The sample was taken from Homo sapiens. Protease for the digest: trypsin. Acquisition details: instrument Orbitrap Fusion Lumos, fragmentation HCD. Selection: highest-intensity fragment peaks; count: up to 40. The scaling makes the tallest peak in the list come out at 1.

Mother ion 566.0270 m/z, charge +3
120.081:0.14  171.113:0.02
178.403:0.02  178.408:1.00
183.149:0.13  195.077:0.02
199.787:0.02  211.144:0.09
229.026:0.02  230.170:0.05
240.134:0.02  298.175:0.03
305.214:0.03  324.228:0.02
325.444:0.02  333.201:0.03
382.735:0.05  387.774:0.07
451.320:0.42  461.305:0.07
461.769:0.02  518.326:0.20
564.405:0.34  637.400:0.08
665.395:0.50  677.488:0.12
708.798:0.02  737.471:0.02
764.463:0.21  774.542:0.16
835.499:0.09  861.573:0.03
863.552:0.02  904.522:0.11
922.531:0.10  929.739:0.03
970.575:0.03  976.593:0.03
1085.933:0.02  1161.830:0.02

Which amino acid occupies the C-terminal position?
K, that is, lysine.

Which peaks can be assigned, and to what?
451.320 y1; 564.405 y2; 677.488 y3; 774.542 y4; 387.774 y4^2; 861.573 y5; 461.305 b2; 518.326 b3; 665.395 b4; 764.463 b5; 835.499 b6; 922.531 b7; 904.522 b7-H2O; 637.400 a4; 171.113 internal-VA; 183.149 internal-PL-CO; 211.144 internal-PL; 298.175 internal-SPL; 324.228 internal-PLL; 120.081 immonium F; 305.214 whole tag

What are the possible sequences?
[TMTpro]-GVGFVASPLLK[TMTpro]
Match confidence: very strong, 99%